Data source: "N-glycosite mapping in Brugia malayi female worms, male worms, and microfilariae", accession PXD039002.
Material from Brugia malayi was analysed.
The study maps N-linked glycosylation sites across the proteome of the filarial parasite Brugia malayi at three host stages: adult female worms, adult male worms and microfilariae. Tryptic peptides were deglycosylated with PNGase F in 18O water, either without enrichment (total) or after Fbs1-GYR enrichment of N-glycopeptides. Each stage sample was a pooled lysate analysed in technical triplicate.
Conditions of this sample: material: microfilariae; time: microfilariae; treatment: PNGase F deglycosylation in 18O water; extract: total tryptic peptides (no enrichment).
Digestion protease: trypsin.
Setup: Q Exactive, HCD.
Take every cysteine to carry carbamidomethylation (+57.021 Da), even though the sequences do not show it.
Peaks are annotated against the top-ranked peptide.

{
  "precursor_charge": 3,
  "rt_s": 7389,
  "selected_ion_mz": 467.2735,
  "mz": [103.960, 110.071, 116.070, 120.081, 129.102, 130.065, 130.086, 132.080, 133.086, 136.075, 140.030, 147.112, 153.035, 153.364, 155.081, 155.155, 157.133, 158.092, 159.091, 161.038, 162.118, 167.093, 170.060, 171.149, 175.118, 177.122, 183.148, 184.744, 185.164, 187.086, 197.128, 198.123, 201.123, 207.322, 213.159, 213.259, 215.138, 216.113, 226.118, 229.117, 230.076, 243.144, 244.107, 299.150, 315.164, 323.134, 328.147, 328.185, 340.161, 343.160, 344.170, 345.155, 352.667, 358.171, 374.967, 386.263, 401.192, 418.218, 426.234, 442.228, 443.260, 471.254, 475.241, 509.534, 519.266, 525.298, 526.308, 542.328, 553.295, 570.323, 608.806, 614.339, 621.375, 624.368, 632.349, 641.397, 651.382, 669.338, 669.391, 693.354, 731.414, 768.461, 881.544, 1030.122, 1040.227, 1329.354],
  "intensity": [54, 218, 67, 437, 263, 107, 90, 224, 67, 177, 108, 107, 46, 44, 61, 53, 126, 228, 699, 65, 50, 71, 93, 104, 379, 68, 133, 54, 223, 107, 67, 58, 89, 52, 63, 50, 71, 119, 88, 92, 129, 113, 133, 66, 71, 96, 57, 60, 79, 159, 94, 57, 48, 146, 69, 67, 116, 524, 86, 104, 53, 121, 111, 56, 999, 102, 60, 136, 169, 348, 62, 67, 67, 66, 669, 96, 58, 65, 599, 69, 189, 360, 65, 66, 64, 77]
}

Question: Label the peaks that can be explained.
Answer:
m/z 175.118: y1 +R
m/z 418.218: y3 +GW
m/z 519.266: y4 +T
m/z 632.349: y5 +I
m/z 731.414: y6 +V
m/z 243.144: b2 +KN
m/z 358.171: b3 +D
m/z 471.254: b4 +L
m/z 570.323: b5 +V
m/z 669.391: b6 +V
m/z 768.461: b7 +V
m/z 881.544: b8 +I
m/z 158.092: y1-NH3
m/z 344.170: y2-NH3
m/z 401.192: y3-NH3
m/z 614.339: y5-H2O
m/z 226.118: b2-NH3
m/z 340.161: b3-H2O
m/z 553.295: b5-NH3
m/z 651.382: b6-H2O
m/z 443.260: a4
m/z 542.328: a5
m/z 641.397: a6
m/z 185.164: int LV-CO
m/z 197.128: int IT-H2O
m/z 201.123: int DL-CO
m/z 213.159: int LV
m/z 215.138: int IT
m/z 216.113: int GW-CO
m/z 229.117: int DL
m/z 230.076: int ND
m/z 244.107: int GW
m/z 328.185: int DLV
m/z 343.160: int NDL
m/z 345.155: int TGW
m/z 442.228: int NDLV
m/z 159.091: Imm-W

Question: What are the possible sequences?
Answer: KNDLVVVITGWR
P(correct): 99%